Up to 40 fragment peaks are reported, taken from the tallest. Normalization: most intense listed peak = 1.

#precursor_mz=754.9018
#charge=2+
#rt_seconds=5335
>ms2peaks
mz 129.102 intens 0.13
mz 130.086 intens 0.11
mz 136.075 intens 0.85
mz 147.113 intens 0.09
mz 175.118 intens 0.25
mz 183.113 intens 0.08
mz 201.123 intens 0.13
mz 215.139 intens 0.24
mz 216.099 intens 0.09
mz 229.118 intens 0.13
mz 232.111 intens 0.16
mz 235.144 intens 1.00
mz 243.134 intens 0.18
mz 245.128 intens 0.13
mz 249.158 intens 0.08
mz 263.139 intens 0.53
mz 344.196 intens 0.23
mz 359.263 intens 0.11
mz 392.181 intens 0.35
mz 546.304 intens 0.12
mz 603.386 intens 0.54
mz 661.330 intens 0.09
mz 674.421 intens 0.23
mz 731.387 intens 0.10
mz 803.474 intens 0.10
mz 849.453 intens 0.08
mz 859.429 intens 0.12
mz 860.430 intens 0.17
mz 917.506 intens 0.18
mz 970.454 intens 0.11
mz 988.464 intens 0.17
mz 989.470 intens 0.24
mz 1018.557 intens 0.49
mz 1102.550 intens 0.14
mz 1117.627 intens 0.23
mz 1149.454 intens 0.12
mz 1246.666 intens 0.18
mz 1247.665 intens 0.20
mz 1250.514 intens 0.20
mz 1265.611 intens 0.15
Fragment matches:
129.102	y1-H2O
130.086	y1-NH3
136.075	immonium Y
147.113	y1
183.113	int VT-H2O
201.123	int VT
216.099	int TN
229.118	int VE
235.144	a2
245.128	b2-H2O
263.139	b2
344.196	int PFV
359.263	y3
392.181	b3
603.386	y5
674.421	y6
803.474	y7
917.506	y8
1018.557	y9
1117.627	y10
1246.666	y11
1247.665	y11 M+1
Sequences that fit:
#1 YVEVTNEAPFVLK (99%)
Mods: none
Chemical formula: C71H109N15O21
Calculated monoisotopic mass: 1507.7922 Da
Mass error: -2.1 ppm
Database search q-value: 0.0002
Protein: Cadherin-3 (CDH3, P22223)
Position in protein: 407-419
Order not shown by the fragments: Y1-V2, P9-F10, V11-L12

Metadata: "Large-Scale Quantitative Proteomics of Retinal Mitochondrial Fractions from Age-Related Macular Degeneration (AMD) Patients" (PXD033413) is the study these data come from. Organism(s): Homo sapiens. Sample conditions: material: retinal pigment epithelium, organelle-enriched fraction; clinical group: no AMD (Minnesota Grading System stage 1). The peptides result from digestion with trypsin. Instrument: Orbitrap Fusion Lumos.